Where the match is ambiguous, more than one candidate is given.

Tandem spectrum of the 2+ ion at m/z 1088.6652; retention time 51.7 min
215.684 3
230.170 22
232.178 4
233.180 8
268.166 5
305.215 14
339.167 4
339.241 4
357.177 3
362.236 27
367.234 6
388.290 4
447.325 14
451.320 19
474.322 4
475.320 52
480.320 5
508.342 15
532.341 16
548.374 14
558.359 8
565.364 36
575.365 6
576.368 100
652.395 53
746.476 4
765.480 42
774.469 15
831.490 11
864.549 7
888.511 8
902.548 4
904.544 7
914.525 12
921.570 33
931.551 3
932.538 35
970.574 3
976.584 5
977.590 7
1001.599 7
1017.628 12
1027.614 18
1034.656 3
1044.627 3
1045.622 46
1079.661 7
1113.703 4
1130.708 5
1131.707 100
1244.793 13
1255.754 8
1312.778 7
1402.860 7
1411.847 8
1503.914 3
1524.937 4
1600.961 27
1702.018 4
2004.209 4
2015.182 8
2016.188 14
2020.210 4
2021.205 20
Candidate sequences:
#1 (+304.21)-GLTPTGTLPLGVLSGGK(+304.21) - 99%
Modified residues: a TMTpro tag on the N-terminus and a TMTpro tag on K17; Theoretical neutral mass: 2175.3124 Da; Precursor mass error: +1.6 ppm; Intensity explained: 83%; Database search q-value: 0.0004; Protein: Serine/threonine-protein phosphatase 2B catalytic subunit gamma isoform (PPP3CC, P48454); Position in protein: 419-435; Species: Homo sapiens; Measured neutral mass: 2175.316 Da; Order taken from the database: none
Labelled peaks:
b3+ 576.368
y9+ 1131.707
y4+ 652.395
b2+ 475.320
b8+ 1045.622
y5+ 765.480
y3+ 565.364
b7+ 932.538
y7+ 921.570
y14+ 1600.961
b1+ 362.236
y1+ 451.320
b8-H2O+ 1027.614
b5+ 774.469
y2+ 508.342
tag ion 305.215
a2+ 447.325
a3+ 548.374
y10+ 1244.793
b7-H2O+ 914.525
y8-NH3+ 1017.628
b6+ 831.490
b3-H2O+ 558.359
b10+ 1255.754
b12+ 1411.847
prec-H2O++ 1079.661
y12+ 1402.860
y6+ 864.549
y7-NH3+ 904.544
b11+ 1312.778
internal PLGV 367.234
internal PLG 268.166
internal PLGVL 480.320
y9-H2O+ 1113.703
y15+ 1702.018
a5+ 746.476
b13+ 1524.937
y8+ 1034.656
internal TPTG 357.177
y13+ 1503.914

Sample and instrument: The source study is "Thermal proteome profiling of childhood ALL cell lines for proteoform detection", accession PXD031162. Material from Homo sapiens was analysed. Recorded for this sample: material: cells; health: childhood B cell precursor acute lymphoblastic leukemia; extract: soluble protein after heat treatment; fraction: 56. Proteins were digested with trypsin. Recorded with HCD fragmentation (instrument: Q Exactive HF).